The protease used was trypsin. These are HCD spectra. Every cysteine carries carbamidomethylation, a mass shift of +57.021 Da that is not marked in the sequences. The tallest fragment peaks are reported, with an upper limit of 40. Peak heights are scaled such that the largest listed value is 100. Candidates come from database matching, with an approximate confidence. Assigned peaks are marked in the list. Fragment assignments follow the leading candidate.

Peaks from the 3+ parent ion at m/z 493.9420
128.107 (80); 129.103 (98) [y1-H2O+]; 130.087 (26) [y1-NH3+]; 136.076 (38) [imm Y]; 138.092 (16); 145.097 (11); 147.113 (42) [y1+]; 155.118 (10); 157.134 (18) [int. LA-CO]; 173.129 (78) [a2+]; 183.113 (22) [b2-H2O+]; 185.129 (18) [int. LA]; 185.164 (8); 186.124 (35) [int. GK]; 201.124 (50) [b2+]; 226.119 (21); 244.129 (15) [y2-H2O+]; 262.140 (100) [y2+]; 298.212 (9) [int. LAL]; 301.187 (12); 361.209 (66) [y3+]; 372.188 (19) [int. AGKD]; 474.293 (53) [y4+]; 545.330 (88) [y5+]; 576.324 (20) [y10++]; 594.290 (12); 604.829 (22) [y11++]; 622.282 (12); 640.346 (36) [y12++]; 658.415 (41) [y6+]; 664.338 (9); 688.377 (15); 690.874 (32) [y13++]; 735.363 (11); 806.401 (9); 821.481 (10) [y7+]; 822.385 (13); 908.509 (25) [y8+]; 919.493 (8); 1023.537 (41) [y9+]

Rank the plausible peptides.
VTAGKDSYLALVDK
Estimated probability: 0.99

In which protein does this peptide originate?
Alsin (ALS2, Q96Q42), residues 673 to 686.

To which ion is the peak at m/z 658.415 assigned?
m/z 658.415: y6+, the last 6 residues (LALVDK), charge 1+.

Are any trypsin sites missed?
The missed-cleavage count is 1, with no cut after K5.

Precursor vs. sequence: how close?
Against the calculated m/z of 493.9400, the error is +4.1 ppm.